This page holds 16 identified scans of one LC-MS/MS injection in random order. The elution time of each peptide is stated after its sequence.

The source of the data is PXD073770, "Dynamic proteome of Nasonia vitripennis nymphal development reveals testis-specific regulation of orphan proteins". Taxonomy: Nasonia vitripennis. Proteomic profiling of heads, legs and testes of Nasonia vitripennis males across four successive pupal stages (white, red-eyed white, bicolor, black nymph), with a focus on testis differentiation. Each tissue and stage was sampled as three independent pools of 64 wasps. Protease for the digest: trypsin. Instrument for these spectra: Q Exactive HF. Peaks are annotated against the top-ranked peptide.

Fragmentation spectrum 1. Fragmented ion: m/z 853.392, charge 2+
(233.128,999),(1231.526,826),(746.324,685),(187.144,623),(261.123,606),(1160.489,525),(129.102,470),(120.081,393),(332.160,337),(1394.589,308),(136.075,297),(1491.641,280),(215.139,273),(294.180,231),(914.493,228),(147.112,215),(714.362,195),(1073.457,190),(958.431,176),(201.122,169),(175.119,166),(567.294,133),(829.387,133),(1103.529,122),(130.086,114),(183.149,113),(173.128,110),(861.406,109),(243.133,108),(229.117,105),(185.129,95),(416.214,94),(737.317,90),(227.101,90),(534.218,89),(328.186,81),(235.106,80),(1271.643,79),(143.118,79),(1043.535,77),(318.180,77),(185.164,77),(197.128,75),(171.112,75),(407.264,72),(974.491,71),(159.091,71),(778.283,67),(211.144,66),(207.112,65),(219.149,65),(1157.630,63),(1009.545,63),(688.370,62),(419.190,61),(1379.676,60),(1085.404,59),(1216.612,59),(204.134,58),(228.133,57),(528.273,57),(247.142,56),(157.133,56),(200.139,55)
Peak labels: {"147.112": "y(1) +K", "294.180": "y(2) +F", "407.264": "y(3) +I", "567.294": "y(4) +C(+57.02)", "714.362": "y(5) +F", "829.387": "y(6) +D", "958.431": "y(7) +E", "1073.457": "y(8) +D", "1160.489": "y(9) +S", "1231.526": "y(10) +A", "1394.589": "y(11) +Y", "1491.641": "y(12) +P", "746.324": "y(12)^2", "215.139": "b(2) +TL", "129.102": "y(1)-H2O", "130.086": "y(1)-NH3", "737.317": "y(12)-H2O^2", "197.128": "b(2)-H2O", "187.144": "a(2)", "183.149": "int. LP-CO", "207.112": "int. YA-CO", "211.144": "int. LP", "233.128": "int. PY-CO", "235.106": "int. YA", "261.123": "int. PY", "332.160": "int. PYA", "419.190": "int. PYAS", "534.218": "int. PYASD", "120.081": "immonium F", "136.075": "immonium Y"}
What it could be:
- TLPYASDEDFC(+57.02)IFK: 99%
Eluted at 80.7 min

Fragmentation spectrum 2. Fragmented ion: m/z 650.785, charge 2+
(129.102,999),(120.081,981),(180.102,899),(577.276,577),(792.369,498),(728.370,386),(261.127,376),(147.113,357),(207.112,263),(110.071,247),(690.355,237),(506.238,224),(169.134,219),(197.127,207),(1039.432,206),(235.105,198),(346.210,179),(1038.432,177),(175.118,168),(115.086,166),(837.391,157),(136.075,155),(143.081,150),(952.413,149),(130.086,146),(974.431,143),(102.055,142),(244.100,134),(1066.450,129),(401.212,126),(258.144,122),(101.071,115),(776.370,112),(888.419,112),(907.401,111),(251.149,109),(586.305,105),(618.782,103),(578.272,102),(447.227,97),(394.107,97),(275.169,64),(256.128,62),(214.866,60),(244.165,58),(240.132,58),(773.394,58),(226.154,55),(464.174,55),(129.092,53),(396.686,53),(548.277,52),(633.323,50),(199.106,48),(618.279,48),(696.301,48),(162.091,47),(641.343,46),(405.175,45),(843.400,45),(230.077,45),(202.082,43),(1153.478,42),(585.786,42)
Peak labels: {"147.113": "y(1) +K", "275.169": "y(2) +Q", "346.210": "y(3) +A", "506.238": "y(4) +C(+57.02)", "577.276": "y(5) +A", "690.355": "y(6) +I", "837.391": "y(7) +M(+15.99)", "952.413": "y(8) +D", "1066.450": "y(9) +N", "1153.478": "y(10) +S", "235.105": "b(2) +FS", "464.174": "b(4) +ND", "129.102": "y(1)-H2O", "130.086": "y(1)-NH3", "258.144": "y(2)-NH3", "773.394": "y(7)-CH4SO", "888.419": "y(8)-CH4SO", "207.112": "a(2)", "618.782": "parent-CH4SO^2", "101.071": "immonium Q", "120.081": "immonium F"}
What it could be:
- FSNDM(+15.99)IAC(+57.02)AQK: 99%
Eluted at 28.9 min

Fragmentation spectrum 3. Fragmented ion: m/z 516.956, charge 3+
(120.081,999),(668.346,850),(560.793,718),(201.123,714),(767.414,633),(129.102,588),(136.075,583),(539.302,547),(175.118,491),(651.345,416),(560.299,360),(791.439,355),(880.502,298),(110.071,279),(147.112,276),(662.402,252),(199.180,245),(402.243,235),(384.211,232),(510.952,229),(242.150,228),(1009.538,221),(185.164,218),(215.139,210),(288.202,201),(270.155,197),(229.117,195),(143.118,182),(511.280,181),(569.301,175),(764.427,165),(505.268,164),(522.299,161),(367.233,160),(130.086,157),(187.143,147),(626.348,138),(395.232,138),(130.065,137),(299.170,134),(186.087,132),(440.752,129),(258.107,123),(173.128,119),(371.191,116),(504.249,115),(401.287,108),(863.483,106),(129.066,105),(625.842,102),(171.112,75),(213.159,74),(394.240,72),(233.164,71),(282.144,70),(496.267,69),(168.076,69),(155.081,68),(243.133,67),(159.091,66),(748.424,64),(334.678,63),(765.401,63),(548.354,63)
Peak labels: {"175.118": "y(1) +R", "288.202": "y(2) +L", "402.243": "y(3) +N", "539.302": "y(4) +H", "270.155": "y(4)^2", "668.346": "y(5) +E", "334.678": "y(5)^2", "767.414": "y(6) +V", "384.211": "y(6)^2", "880.502": "y(7) +L", "440.752": "y(7)^2", "1009.538": "y(8) +E", "505.268": "y(8)^2", "569.301": "y(9)^2 +Q", "625.842": "y(10)^2 +I", "186.087": "b(2) +QG", "299.170": "b(3) +L", "496.267": "y(8)-H2O^2", "560.299": "y(9)-H2O^2", "560.793": "y(9)-NH3^2", "168.076": "b(2)-H2O", "282.144": "b(3)-NH3", "394.240": "b(4)-H2O", "395.232": "b(4)-NH3", "522.299": "b(5)-H2O", "651.345": "b(6)-H2O", "764.427": "b(7)-H2O", "510.952": "parent-H2O^3", "511.280": "parent-NH3^3", "143.118": "int. GL-CO", "171.112": "int. GL", "185.164": "int. LV-CO", "201.123": "int. VE-CO", "213.159": "int. LV", "215.139": "int. EL-CO", "229.117": "int. VE", "243.133": "int. EL", "258.107": "int. QE", "110.071": "immonium H", "626.348": "y(10)^2 13C"}
What it could be:
- QGLIQELVEHNLR: 99%
Probably co-isolated: AGLENFLLR (2+, m/z 516.80): b(2) 129.066, b(3) 242.150, b(4) 371.191, y(3) 401.287, y(4) 548.354, y(6) 791.439
Eluted at 75.8 min

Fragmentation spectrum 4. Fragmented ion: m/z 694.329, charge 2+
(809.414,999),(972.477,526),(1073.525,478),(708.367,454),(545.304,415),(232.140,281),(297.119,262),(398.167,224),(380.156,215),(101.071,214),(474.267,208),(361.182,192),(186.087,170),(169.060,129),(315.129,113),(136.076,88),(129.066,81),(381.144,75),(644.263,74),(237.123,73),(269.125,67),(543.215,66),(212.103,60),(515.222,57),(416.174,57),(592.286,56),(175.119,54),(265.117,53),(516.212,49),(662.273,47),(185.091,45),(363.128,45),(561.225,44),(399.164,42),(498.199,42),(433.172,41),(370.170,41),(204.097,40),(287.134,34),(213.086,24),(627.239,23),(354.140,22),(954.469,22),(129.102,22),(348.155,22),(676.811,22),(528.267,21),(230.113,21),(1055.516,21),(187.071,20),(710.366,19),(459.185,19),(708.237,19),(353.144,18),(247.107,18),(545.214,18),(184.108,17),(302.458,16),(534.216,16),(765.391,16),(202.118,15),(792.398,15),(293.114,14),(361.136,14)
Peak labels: {"175.119": "y(1) +R", "232.140": "y(2) +G", "361.182": "y(3) +E", "474.267": "y(4) +L", "545.304": "y(5) +A", "708.367": "y(6) +Y", "809.414": "y(7) +T", "972.477": "y(8) +Y", "1073.525": "y(9) +T", "187.071": "b(2) +EG", "315.129": "b(3) +Q", "416.174": "b(4) +T", "954.469": "y(8)-H2O", "1055.516": "y(9)-H2O", "592.286": "y(10)-H2O^2", "169.060": "b(2)-H2O", "297.119": "b(3)-H2O", "398.167": "b(4)-H2O", "561.225": "b(5)-H2O", "662.273": "b(6)-H2O", "287.134": "a(3)", "186.087": "int. GQ", "202.118": "int. QT-CO", "212.103": "int. QT-H2O", "230.113": "int. QT", "237.123": "int. TY-CO", "247.107": "int. TY-H2O", "265.117": "int. TY", "101.071": "immonium Q", "136.076": "immonium Y"}
What it could be:
- EGQTYTYALEGR: 99%
Eluted at 45.1 min

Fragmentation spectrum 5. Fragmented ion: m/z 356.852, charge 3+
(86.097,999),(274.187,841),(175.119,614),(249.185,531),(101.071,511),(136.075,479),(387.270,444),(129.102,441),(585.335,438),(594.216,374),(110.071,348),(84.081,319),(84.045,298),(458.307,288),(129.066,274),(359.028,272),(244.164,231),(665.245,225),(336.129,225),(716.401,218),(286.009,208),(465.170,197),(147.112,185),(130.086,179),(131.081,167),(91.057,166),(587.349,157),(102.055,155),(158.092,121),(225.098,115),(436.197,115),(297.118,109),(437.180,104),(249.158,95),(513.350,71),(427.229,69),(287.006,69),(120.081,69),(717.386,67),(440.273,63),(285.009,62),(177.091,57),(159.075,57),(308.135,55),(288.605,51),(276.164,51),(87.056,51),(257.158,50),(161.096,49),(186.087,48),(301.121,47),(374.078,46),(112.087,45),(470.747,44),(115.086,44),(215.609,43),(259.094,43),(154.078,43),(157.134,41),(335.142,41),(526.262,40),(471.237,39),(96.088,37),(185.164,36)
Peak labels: {"175.119": "y(1) +R", "274.187": "y(2) +V", "387.270": "y(3) +I", "458.307": "y(4) +A", "587.349": "y(5) +E", "427.229": "y(7)^2 +HE", "470.747": "y(8)^2 +S", "158.092": "y(1)-NH3", "257.158": "y(2)-NH3", "335.142": "b(3)-H2O", "336.129": "b(3)-NH3", "465.170": "b(4)-NH3", "594.216": "b(5)-NH3", "297.118": "b(5)-H2O^2", "665.245": "b(6)-NH3", "101.071": "a(1)", "225.098": "int. SH", "259.094": "int. EE", "84.045": "immonium E-H2O", "86.097": "immonium L/I", "102.055": "immonium E", "110.071": "immonium H", "112.087": "immonium R-NH3"}
What it could be:
- QSHEEAIVR: 99%
Eluted at 13.1 min

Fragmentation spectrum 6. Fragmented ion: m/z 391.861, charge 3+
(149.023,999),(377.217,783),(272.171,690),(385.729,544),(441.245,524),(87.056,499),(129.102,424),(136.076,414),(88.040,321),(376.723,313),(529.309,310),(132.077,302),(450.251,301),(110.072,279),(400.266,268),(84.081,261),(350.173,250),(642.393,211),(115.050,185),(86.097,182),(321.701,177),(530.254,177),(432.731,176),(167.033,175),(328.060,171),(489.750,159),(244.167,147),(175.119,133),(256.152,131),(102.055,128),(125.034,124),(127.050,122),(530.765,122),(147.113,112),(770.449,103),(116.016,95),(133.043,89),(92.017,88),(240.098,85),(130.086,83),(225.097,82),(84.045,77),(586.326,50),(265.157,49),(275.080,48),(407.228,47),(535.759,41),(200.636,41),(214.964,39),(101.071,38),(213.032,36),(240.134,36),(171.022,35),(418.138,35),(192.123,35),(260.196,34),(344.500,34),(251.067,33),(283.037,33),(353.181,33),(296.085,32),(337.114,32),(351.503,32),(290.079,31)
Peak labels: {"175.119": "y(1) +R", "272.171": "y(2) +P", "400.266": "y(3) +K", "200.636": "y(3)^2", "529.309": "y(4) +E", "265.157": "y(4)^2", "642.393": "y(5) +L", "321.701": "y(5)^2", "770.449": "y(6) +Q", "385.729": "y(6)^2", "450.251": "y(7)^2 +E", "275.080": "b(2) +NC(+57.02)", "192.123": "y(3)-NH3^2", "256.152": "y(4)-H2O^2", "376.723": "y(6)-H2O^2", "377.217": "y(6)-NH3^2", "441.245": "y(7)-H2O^2", "87.056": "a(1)", "290.079": "int. C(+57.02)E", "418.138": "int. C(+57.02)EQ", "84.045": "immonium E-H2O", "84.081": "immonium K-NH3", "86.097": "immonium L/I", "101.071": "immonium Q", "102.055": "immonium E", "133.043": "immonium C(cam)"}
What it could be:
- NC(+57.02)EQLEKPR: 99%
Eluted at 12.6 min

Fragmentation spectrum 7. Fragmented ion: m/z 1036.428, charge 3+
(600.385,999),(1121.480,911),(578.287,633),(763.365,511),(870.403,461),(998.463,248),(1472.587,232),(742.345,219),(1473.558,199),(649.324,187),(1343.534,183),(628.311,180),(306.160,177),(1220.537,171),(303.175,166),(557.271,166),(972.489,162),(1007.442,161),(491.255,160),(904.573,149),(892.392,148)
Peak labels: {"303.175": "y(2) +QR", "491.255": "y(4) +TS", "578.287": "y(5) +S", "649.324": "y(6) +A", "763.365": "y(7) +N", "1121.480": "y(10) +DNE", "1220.537": "y(11) +V", "557.271": "b(5)", "742.345": "b(7) +AN", "870.403": "b(8) +Q", "998.463": "b(9) +Q", "1343.534": "b(12) +DDD", "1472.587": "b(13) +E"}
What it could be:
- RAEEAANQQDDDEEGNDVDNENASTSQR: 99%
Eluted at 18.4 min

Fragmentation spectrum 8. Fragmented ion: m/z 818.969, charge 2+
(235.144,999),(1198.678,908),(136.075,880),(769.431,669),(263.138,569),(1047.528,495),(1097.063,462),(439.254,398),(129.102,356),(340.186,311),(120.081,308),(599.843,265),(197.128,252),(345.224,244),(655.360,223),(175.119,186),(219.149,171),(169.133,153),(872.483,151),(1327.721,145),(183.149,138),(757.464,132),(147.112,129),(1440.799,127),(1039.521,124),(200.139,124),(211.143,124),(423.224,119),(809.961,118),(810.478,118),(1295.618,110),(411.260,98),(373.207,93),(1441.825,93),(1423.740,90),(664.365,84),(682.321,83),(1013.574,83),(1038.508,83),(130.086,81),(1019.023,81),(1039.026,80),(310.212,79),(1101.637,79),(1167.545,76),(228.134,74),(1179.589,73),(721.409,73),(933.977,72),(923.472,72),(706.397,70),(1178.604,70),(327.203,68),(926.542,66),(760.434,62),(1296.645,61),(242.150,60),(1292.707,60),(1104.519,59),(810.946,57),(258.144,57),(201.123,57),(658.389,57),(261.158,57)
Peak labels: {"175.119": "y(1) +R", "345.224": "y(3) +VA", "872.483": "y(8)", "1198.678": "y(11) +PTK", "599.843": "y(11)^2", "1327.721": "y(12) +E", "664.365": "y(12)^2", "1440.799": "y(13) +I", "769.431": "y(14)^2 +P", "197.128": "b(2) +VP", "310.212": "b(3) +I", "439.254": "b(4) +E", "1292.707": "b(12)", "655.360": "y(12)-H2O^2", "760.434": "y(14)-H2O^2", "169.133": "a(2)", "411.260": "a(4)", "809.961": "parent-H2O^2", "327.203": "int. PTK", "340.186": "int. PIE"}
What it could be:
- VPIEPTKDALLDVAR: 99%
Eluted at 58.6 min

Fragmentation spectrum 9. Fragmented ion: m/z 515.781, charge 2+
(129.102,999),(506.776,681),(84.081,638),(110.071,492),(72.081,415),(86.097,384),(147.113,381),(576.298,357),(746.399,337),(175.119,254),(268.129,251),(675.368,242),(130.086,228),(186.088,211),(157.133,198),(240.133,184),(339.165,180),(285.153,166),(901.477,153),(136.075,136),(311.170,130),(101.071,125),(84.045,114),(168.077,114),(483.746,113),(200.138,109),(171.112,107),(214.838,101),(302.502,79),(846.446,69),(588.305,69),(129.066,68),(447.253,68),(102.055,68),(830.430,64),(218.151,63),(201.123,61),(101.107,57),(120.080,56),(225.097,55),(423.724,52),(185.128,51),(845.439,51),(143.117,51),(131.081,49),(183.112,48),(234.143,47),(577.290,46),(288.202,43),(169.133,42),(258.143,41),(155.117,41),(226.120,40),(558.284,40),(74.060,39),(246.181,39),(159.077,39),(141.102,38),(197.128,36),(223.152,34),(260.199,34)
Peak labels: {"147.113": "y(1) +K", "218.151": "y(2) +A", "447.253": "y(4) +TQ", "576.298": "y(5) +E", "675.368": "y(6) +V", "746.399": "y(7) +A", "186.088": "b(2) +QG", "285.153": "b(3) +V", "129.102": "y(1)-H2O", "130.086": "y(1)-NH3", "200.138": "y(2)-H2O", "201.123": "y(2)-NH3", "558.284": "y(5)-H2O", "168.077": "b(2)-H2O", "268.129": "b(3)-NH3", "339.165": "b(4)-NH3", "101.071": "a(1)", "506.776": "parent-H2O^2", "143.117": "int. VA-CO", "171.112": "int. VA", "72.081": "immonium V", "74.060": "immonium T", "84.045": "immonium E-H2O", "84.081": "immonium K-NH3", "101.107": "immonium K", "102.055": "immonium E"}
What it could be:
- QGVAVETQAK: 99%
Eluted at 17.1 min

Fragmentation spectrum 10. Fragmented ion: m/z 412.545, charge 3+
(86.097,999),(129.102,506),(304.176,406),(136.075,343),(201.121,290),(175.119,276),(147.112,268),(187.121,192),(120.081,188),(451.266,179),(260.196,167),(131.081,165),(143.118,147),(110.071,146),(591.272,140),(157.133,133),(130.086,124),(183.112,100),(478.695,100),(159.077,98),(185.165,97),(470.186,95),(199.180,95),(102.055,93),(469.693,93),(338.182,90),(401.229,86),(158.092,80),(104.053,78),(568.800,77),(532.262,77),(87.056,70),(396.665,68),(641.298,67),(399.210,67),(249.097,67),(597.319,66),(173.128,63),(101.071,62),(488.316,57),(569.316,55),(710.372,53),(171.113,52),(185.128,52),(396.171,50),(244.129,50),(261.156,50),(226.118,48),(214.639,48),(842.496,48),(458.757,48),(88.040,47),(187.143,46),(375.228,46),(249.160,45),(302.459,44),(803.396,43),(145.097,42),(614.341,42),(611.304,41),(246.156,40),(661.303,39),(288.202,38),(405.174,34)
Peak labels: {"147.112": "y(1) +K", "261.156": "y(2) +N", "131.081": "y(2)^2", "591.272": "y(5) +SNE", "304.176": "b(2) +RF", "401.229": "b(3) +P", "201.121": "b(3)^2", "129.102": "y(1)-H2O", "130.086": "y(1)-NH3", "244.129": "y(2)-NH3", "87.056": "immonium N", "102.055": "immonium E", "120.081": "immonium F"}
What it could be:
- RFPPFSNENK: 99%
Eluted at 32.4 min

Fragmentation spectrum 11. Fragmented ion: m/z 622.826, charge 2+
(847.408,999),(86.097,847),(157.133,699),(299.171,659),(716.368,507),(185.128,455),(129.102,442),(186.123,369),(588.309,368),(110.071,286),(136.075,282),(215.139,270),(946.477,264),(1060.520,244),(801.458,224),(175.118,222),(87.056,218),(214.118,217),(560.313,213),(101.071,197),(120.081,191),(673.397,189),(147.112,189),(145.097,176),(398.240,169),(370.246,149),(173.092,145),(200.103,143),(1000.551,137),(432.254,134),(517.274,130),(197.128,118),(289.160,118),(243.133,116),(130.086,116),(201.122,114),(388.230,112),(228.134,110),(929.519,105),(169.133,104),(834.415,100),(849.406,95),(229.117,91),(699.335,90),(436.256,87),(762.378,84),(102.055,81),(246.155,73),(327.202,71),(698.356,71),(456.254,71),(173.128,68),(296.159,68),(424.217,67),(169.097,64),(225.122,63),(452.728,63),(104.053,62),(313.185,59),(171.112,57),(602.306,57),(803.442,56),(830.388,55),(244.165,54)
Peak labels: {"175.118": "y(1) +R", "289.160": "y(2) +N", "388.230": "y(3) +V", "517.274": "y(4) +E", "588.309": "y(5) +A", "716.368": "y(6) +Q", "847.408": "y(7) +M", "946.477": "y(8) +V", "1060.520": "y(9) +N", "185.128": "b(2) +AL", "299.171": "b(3) +N", "398.240": "b(4) +V", "698.356": "y(6)-H2O", "699.335": "y(6)-NH3", "830.388": "y(7)-NH3", "157.133": "a(2)", "370.246": "a(4)", "186.123": "int. NV-CO", "200.103": "int. QA", "201.122": "int. EV-CO", "214.118": "int. NV", "228.134": "int. LN", "229.117": "int. EV", "327.202": "int. LNV", "86.097": "immonium L/I", "87.056": "immonium N", "101.071": "immonium Q", "102.055": "immonium E", "104.053": "immonium M"}
What it could be:
- ALNVMQAEVNR: 99%
Probably co-isolated: ELAQQIQSVAR (2+, m/z 621.84): b(2) 243.133, y(2) 246.155, y(4) 432.254, y(5) 560.313, y(6) 673.397, y(7) 801.458, y(8) 929.519, y(9) 1000.551
Eluted at 44.6 min

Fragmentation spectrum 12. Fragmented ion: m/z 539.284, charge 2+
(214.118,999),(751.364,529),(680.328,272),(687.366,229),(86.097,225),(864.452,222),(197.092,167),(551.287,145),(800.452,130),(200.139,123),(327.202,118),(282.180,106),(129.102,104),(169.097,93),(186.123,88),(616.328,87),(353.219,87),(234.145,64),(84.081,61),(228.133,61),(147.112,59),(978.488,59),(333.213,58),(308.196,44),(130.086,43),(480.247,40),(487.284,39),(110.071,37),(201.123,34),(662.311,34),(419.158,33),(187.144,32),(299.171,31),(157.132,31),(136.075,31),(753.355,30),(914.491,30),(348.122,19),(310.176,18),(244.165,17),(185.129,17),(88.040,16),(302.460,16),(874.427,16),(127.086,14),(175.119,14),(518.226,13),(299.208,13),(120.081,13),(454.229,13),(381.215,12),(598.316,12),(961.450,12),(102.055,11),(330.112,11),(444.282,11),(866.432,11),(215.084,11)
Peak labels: {"147.112": "y(1) +K", "234.145": "y(2) +S", "333.213": "y(3) +V", "480.247": "y(4) +M(+15.99)", "551.287": "y(5) +A", "680.328": "y(6) +E", "751.364": "y(7) +A", "864.452": "y(8) +I", "978.488": "y(9) +N", "214.118": "b(2) +VN", "327.202": "b(3) +I", "598.316": "b(6) +AEA", "129.102": "y(1)-H2O", "130.086": "y(1)-NH3", "487.284": "y(5)-CH4SO", "616.328": "y(6)-CH4SO", "662.311": "y(6)-H2O", "687.366": "y(7)-CH4SO", "800.452": "y(8)-CH4SO", "914.491": "y(9)-CH4SO", "197.092": "b(2)-NH3", "310.176": "b(3)-NH3", "381.215": "b(4)-NH3", "186.123": "a(2)", "299.208": "a(3)", "157.132": "int. IA-CO", "185.129": "int. IA", "200.139": "int. NI-CO", "228.133": "int. NI", "299.171": "int. NIA", "330.112": "int. EAM(+15.99)-H2O", "348.122": "int. EAM(+15.99)", "419.158": "int. AEAM(+15.99)", "84.081": "immonium K-NH3", "86.097": "immonium L/I", "102.055": "immonium E"}
What it could be:
- VNIAEAM(+15.99)VSK: 99%
Eluted at 30.8 min

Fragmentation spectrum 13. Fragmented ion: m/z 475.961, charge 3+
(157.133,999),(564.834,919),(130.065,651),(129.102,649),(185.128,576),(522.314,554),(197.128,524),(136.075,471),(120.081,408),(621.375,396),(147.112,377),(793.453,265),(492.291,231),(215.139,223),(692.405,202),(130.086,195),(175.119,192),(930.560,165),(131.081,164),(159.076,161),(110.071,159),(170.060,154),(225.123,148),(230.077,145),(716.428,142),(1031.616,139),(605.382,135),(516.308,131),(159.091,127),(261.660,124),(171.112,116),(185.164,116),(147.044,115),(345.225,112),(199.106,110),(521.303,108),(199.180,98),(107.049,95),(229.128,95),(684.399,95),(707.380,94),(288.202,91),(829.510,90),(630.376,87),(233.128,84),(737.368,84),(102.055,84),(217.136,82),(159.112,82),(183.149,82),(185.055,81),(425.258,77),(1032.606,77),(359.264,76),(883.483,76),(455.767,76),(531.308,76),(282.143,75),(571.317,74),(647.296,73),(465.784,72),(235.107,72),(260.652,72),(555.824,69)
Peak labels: {"147.112": "y(1) +K", "359.264": "y(3) +LV", "716.428": "y(6) +KND", "829.510": "y(7) +L", "930.560": "y(8) +T", "465.784": "y(8)^2", "1031.616": "y(9) +T", "516.308": "y(9)^2", "564.834": "y(10)^2 +P", "621.375": "y(11)^2 +L", "185.128": "b(2) +AL", "129.102": "y(1)-H2O", "130.086": "y(1)-NH3", "555.824": "y(10)-H2O^2", "157.133": "a(2)"}
What it could be:
- ALLPTTLKNDLVK: 99%
Eluted at 59.1 min

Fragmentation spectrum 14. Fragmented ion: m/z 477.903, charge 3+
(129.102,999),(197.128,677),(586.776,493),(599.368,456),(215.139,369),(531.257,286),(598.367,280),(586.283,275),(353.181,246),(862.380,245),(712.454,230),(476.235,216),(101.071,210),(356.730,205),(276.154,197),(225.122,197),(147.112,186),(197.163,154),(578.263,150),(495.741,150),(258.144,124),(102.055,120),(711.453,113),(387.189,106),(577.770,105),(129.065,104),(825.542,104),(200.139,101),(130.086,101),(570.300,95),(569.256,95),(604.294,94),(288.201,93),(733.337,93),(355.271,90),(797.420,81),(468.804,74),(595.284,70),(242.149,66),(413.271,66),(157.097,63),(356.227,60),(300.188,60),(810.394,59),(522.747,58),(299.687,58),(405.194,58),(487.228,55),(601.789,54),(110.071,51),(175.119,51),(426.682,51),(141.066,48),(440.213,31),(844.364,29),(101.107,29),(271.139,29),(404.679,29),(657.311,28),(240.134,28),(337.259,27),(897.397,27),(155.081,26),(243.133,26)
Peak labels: {"147.112": "y(1) +K", "276.154": "y(2) +E", "405.194": "y(3) +E", "476.235": "y(4) +A", "604.294": "y(5) +Q", "733.337": "y(6) +E", "862.380": "y(7) +E", "495.741": "y(8)^2 +K", "531.257": "y(9)^2 +A", "595.284": "y(10)^2 +Q", "243.133": "b(2) +EL", "129.102": "y(1)-H2O", "130.086": "y(1)-NH3", "258.144": "y(2)-H2O", "387.189": "y(3)-H2O", "586.283": "y(5)-H2O", "844.364": "y(7)-H2O", "487.228": "y(8)-NH3^2", "522.747": "y(9)-NH3^2", "586.776": "y(10)-NH3^2", "225.122": "b(2)-H2O", "353.181": "b(3)-H2O", "810.394": "b(7)-H2O", "102.055": "a(1)", "215.139": "a(2)", "200.139": "int. AK", "242.149": "int. LQ", "101.071": "immonium Q", "101.107": "immonium K"}
What it could be:
- ELQAKEEQAEEK: 99%
Eluted at 12.0 min

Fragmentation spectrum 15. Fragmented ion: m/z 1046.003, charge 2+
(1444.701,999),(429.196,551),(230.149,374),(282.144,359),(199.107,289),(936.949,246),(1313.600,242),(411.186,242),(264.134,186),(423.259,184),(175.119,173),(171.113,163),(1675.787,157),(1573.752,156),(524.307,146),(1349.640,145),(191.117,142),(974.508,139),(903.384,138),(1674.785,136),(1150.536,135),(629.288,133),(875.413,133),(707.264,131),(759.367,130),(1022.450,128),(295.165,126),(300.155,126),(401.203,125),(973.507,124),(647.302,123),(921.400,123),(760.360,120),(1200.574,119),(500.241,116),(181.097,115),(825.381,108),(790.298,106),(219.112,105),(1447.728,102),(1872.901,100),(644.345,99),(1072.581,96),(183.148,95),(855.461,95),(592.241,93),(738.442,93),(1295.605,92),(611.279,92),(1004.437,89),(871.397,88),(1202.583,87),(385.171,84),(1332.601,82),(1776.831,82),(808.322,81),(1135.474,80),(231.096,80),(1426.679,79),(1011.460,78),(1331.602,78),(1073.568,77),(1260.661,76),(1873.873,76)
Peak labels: {"295.165": "y(2) +YL", "423.259": "y(3) +K", "524.307": "y(4) +T", "738.442": "y(6) +TI", "1200.574": "y(10)", "1444.701": "y(12) +PF", "1573.752": "y(13) +E", "1674.785": "y(14) +T", "1872.901": "y(16) +PT", "936.949": "y(16)^2", "219.112": "b(2) +FA", "647.302": "b(6)", "1426.679": "y(12)-H2O", "629.288": "b(6)-H2O", "191.117": "a(2)", "282.144": "int. PTT-H2O", "300.155": "int. PTT", "429.196": "int. PTTE", "592.241": "int. PFSME", "707.264": "int. PFSMED", "1675.787": "y(14) 13C"}
What it could be:
- FAPTTEPFSMEDTITKYL: 99%
Eluted at 86.0 min

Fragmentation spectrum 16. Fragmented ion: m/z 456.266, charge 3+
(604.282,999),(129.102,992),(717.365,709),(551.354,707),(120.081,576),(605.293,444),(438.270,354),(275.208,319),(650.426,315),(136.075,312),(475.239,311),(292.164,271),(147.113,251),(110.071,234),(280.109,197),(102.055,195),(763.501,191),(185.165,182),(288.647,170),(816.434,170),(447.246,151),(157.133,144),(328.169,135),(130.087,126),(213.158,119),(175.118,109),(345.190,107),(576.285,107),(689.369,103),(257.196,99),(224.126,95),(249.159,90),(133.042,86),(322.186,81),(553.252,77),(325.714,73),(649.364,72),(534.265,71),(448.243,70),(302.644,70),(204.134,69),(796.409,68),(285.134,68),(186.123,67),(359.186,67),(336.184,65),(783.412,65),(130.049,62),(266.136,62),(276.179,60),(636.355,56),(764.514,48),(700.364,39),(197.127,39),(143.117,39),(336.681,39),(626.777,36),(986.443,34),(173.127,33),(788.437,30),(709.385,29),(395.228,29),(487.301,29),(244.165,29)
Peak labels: {"147.113": "y(1) +K", "275.208": "y(2) +K", "438.270": "y(3) +Y", "551.354": "y(4) +L", "276.179": "y(4)^2", "650.426": "y(5) +V", "325.714": "y(5)^2", "763.501": "y(6) +L", "328.169": "b(3) +GRN", "475.239": "b(4) +F", "604.282": "b(5) +E", "302.644": "b(5)^2", "717.365": "b(6) +L", "359.186": "b(6)^2", "816.434": "b(7) +V", "129.102": "y(1)-H2O", "130.087": "y(1)-NH3", "257.196": "y(2)-H2O", "447.246": "a(4)", "576.285": "a(5)", "689.369": "a(6)", "788.437": "a(7)", "185.165": "int. LV-CO", "213.158": "int. LV", "292.164": "int. YK", "102.055": "immonium E", "120.081": "immonium F", "136.075": "immonium Y"}
What it could be:
- GRNFELVLYKK: 99%
Eluted at 39.7 min